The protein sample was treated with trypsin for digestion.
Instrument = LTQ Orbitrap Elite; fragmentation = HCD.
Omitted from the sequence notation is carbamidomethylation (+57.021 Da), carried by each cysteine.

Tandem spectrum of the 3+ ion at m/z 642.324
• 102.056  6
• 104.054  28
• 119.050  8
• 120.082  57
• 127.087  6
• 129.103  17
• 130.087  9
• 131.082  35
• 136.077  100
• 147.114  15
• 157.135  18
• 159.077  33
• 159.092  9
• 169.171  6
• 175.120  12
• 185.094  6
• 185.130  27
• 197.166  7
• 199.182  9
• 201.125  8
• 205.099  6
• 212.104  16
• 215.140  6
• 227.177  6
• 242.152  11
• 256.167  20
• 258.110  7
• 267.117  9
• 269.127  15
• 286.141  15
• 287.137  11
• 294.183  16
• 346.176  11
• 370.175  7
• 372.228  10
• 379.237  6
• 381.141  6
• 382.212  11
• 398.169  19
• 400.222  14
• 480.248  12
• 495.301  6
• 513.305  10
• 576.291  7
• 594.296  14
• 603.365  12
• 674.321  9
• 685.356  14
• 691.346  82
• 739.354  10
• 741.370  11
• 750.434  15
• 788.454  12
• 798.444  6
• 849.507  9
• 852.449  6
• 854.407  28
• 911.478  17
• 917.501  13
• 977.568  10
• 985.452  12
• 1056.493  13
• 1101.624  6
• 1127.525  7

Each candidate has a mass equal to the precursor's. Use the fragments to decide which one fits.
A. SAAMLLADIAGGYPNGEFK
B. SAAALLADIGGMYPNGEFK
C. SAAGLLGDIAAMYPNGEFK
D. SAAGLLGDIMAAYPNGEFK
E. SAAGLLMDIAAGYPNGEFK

C, i.e. SAAGLLGDIAAMYPNGEFK. Matched b and y ions per candidate: 8 for A, 9 for B, 16 for C, 14 for D and 11 for E.

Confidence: 99%
Ion assignments:
102.056  imm E
104.054  imm M
120.082  imm F
129.103  y1-18
130.087  y1-17
131.082  a2
136.077  imm Y
147.114  y1
157.135  internal IA-28
159.077  b2
185.130  internal IA
199.182  internal LL-28
212.104  b3-18
227.177  internal LL
242.152  internal AGL
256.167  internal IAA
269.127  b4-18
286.141  internal LGD
287.137  b4
294.183  y2
346.176  y6^2
372.228  a5
382.212  b5-18
398.169  internal PNGE
400.222  b5
480.248  y4
495.301  b6-18
513.305  b6
594.296  y5
674.321  y6-17
685.356  b8
691.346  y6
798.444  b9
854.407  y7
985.452  y8
1056.493  y9
1127.525  y10
Probable second peptide in the scan: SAFGAVFPLFAR [z=2] - y1 175.120, y5 603.365, y6 750.434, y7 849.507, y9 977.568